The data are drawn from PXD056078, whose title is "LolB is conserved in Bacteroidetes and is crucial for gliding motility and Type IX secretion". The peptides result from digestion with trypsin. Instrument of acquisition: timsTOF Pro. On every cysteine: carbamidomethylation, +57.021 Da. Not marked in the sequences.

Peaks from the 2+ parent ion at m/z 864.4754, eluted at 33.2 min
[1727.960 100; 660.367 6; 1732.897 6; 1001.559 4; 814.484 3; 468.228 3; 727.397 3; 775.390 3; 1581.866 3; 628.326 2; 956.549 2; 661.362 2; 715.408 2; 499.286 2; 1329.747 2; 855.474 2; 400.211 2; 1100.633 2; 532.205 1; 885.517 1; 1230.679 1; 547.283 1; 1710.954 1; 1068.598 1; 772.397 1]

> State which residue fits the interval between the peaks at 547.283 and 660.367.
Taking the difference yields 113.084, in agreement with leucine or isoleucine (L/I), residue mass 113.084.

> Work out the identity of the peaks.
547.283 → y4
660.367 → y5
775.390 → y6
1001.559 → y8
1100.633 → y9
499.286 → b5
628.326 → b6
727.397 → b7
1068.598 → b10
1581.866 → b14
855.474 → prec-H2O++
1727.960 → prec

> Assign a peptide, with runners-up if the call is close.
VGDKVEVLIDIREDK
Reliability: 0.99

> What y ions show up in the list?
y4, y5, y6, y8 and y9.

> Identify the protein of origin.
30S ribosomal protein S1 (BKM63_18640, A0A1J7BQA8), residues 89 to 103 (not unique: other genes encoding it, 1).

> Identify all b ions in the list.
b5, b6, b7, b10 and b14.